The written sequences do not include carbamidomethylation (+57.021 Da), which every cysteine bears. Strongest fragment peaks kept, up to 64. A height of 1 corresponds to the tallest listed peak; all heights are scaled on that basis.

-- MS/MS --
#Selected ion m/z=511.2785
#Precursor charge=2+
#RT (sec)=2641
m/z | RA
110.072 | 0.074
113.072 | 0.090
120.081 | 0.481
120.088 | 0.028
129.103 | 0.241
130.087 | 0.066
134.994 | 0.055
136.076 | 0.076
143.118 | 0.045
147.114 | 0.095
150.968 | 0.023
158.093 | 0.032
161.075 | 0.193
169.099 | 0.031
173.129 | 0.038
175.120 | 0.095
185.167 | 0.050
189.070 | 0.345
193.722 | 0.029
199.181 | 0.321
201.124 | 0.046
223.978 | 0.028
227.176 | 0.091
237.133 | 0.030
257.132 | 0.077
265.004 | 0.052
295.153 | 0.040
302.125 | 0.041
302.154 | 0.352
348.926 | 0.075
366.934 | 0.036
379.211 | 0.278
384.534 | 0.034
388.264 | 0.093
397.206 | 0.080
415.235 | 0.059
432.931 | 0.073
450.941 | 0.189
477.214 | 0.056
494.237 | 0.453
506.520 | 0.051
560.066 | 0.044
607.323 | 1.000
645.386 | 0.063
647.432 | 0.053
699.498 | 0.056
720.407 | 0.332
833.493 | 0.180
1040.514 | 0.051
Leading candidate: GMLILN[+0.9840]GFR, secure
Calculated mass: 1020.5426 Da
Precursor error: -0.2 ppm
Cleavages seen: 6 of 8
Organism: Homo sapiens
Neutral mass: 1020.542 Da
Fragment ions:
120.081  immonium F
158.093  y1-NH3
161.075  a2
175.120  y1
189.070  b2
199.181  int(LI-CO)
227.176  int(LI)
302.154  b3
379.211  y3
415.235  b4
477.214  y4-NH3
494.237  y4
607.323  y5
720.407  y6
833.493  y7

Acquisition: Biological source: Homo sapiens. Digest: trypsin. Fragmentation method: HCD.